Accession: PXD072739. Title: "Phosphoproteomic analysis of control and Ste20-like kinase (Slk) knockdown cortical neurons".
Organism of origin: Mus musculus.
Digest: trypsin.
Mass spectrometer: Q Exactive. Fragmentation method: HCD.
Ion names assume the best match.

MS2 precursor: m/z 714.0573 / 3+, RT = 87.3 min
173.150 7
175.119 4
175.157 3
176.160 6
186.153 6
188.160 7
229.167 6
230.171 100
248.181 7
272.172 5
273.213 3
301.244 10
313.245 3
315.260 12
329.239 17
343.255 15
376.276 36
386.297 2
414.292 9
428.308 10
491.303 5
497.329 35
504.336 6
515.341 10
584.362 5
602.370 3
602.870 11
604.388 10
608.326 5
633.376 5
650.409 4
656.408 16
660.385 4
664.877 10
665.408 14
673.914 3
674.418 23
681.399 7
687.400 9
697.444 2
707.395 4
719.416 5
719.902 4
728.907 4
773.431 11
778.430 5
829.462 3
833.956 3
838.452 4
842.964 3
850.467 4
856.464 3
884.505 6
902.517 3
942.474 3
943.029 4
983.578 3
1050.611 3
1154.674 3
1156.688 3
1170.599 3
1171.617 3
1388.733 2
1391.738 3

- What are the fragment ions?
  * 230.171 = intact tag
* 315.260 = a1
* 343.255 = b1
* 376.276 = y1
* 386.297 = a2
* 414.292 = b2
* 491.303 = y2
* 497.329 = b3-H3PO4
* 602.870 = y6++
* 604.388 = y3
* 660.385 = y7++
* 681.399 = precursor-H3PO4+++
* 719.416 = y4
* 719.902 = b9-H3PO4++
* 773.431 = y9++
* 829.462 = y5-H2O
* 833.956 = b11-H3PO4++
* 838.452 = b6-H3PO4
* 850.467 = y11-H3PO4++
* 942.474 = int. PEDK(+229.16)QD

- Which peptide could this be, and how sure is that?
  1. (+229.16)-LAT(+79.97)PEDK(+229.16)QDIDK(+229.16) (0.99)